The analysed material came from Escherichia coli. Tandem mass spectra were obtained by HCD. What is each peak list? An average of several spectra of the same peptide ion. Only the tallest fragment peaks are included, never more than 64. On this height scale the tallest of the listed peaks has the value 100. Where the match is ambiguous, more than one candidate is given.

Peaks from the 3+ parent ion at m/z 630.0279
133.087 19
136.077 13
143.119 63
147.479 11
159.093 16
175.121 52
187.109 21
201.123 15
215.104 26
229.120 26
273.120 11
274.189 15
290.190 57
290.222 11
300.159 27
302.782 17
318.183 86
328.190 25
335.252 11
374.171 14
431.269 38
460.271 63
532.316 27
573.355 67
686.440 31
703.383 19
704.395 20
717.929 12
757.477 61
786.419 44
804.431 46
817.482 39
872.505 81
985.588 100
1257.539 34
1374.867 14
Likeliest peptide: [Carbamidomethyl]-IFITGNTVIDALLWVR (prob. 0.99)
Molecular formula: C89H142N22O23
Explained intensity: 80%
Organism: Escherichia coli
Order not fixed by the main ion series: I1-F2, G5-N6
Fragment annotation:
143.119	a1
159.093	W immonium
175.121	y1
201.123	int(TV)
229.120	int(ID)
273.120	int(TGN)
274.189	y2
290.190	a2
300.159	int(IDA)
318.183	b2
328.190	int(VID)
374.171	int(TGNT)
431.269	b3
460.271	y3
532.316	b4
573.355	y4
686.440	y5
703.383	b6
757.477	y6
786.419	b7-H2O
804.431	b7
872.505	y7
985.588	y8